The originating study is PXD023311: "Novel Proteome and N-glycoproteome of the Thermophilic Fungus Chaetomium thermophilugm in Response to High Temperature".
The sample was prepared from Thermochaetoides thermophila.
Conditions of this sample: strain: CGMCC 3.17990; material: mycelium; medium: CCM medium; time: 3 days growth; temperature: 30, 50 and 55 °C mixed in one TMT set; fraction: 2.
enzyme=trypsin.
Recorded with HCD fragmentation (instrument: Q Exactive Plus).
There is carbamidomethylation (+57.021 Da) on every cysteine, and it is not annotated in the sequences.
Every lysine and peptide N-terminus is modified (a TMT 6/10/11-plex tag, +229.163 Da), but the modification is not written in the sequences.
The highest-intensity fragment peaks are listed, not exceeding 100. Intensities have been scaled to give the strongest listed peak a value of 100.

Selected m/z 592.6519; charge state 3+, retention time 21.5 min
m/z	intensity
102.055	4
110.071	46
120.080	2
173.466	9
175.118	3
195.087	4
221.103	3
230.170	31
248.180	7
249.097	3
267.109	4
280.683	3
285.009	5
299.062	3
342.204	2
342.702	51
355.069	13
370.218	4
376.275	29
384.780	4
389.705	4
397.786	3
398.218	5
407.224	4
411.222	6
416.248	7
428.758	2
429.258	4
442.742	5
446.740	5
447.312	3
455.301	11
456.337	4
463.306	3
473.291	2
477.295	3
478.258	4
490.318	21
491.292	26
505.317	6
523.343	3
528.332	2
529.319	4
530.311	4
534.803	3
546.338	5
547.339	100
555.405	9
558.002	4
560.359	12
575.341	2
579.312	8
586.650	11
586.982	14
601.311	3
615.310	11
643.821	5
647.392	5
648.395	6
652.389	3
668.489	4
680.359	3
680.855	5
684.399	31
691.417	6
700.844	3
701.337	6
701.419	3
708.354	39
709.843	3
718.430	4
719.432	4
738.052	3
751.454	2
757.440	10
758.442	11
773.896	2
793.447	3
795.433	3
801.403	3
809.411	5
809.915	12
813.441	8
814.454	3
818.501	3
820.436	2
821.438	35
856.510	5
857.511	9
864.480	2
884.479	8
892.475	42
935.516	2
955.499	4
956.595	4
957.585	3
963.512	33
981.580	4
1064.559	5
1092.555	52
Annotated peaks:
547.34: y3
1092.56: b7
342.70: y4(2+)
110.07: immonium H
892.48: b5
708.35: b3
821.44: b4
963.51: b6
684.40: y4
230.17: tag ion
376.28: y1
490.32: y2
586.98: p-17(3+)
615.31: b8(2+)
586.65: p-18(3+)
884.48: y6
813.44: y5
579.31: b2
416.25: b1
442.74: y6(2+)
643.82: b9(2+)
1064.56: a7
398.22: y5-18(2+)
680.86: y10(2+)
102.06: immonium E
195.09: int(HG)
478.26: y7(2+)
267.11: int(EH)
407.22: y5(2+)
530.31: y3-17
680.36: a3
534.80: y8(2+)
249.10: int(EH-18)
700.84: b10(2+)
795.43: y5-18
793.45: a4
935.52: a6
864.48: a5
473.29: y2-17
Best hit: WYELAAEHGNK
Match confidence: very high, 99%
Other possibilities: none in contention
Precursor mass error: -3.9 ppm
Intensity explained: 67%
Precursor neutral mass: 1774.934 Da
Looks chimeric with: VAGAATGVVVASPSK (3+, m/z 591.36): y2 463.31, b4 528.33, y3 560.36, y4 647.39, y5 718.43, b7 757.44, b8 856.51